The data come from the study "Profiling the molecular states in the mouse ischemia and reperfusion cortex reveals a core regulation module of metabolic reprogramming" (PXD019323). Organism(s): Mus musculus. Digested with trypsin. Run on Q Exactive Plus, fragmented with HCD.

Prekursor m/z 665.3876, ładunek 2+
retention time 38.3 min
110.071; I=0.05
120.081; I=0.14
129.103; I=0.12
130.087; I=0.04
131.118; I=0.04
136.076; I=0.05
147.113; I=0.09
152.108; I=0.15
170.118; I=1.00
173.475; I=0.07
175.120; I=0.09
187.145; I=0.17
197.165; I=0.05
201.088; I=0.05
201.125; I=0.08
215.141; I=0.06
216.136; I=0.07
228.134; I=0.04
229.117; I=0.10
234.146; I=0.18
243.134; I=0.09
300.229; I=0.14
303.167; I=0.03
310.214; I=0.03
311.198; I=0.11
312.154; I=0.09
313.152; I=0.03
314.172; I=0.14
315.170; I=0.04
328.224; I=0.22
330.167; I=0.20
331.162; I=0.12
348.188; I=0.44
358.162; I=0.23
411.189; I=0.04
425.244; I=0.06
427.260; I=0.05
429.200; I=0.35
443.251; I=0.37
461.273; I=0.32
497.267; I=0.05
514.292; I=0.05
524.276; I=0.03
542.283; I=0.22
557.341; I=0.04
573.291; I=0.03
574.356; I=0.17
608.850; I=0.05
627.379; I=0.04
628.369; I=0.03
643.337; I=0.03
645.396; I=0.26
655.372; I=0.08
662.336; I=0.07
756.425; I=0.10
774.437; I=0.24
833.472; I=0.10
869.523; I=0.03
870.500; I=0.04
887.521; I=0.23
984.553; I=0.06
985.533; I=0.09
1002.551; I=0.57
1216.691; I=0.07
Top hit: LK(+86.04)DLEALLNSK (very likely, 90%)
Chemical formula: C59H104N14O20; Calculated mass: 1328.7551 Da; Precursor mass error: +4.1 ppm; Bond coverage: 10 of 10; Protein: Prelamin-A/C (Lmna, P48678); Location: 134-144; Protein's organism: Mus musculus; Neutral mass: 1328.761 Da
Ions assigned: {"129.103": "y1-H2O", "130.087": "y1-NH3", "147.113": "y1", "201.088": "internal EA", "201.125": "internal DL-CO", "215.141": "internal LE-CO", "216.136": "y2-H2O", "228.134": "internal LN", "229.117": "internal DL", "234.146": "y2", "243.134": "internal LE", "300.229": "a2", "310.214": "b2-H2O", "311.198": "b2-NH3", "314.172": "internal LEA", "328.224": "b2", "330.167": "internal K(+86.04)D", "331.162": "y3-NH3", "348.188": "y3", "358.162": "internal DLE", "425.244": "b3-H2O", "427.260": "internal LEAL", "429.200": "internal DLEA", "443.251": "b3", "461.273": "y4", "574.356": "y5", "608.850": "y10^2", "627.379": "y6-H2O", "628.369": "y6-NH3", "645.396": "y6", "756.425": "b6", "774.437": "y7", "870.500": "y8-NH3", "887.521": "y8", "985.533": "y9-NH3", "1002.551": "y9", "1216.691": "y10"}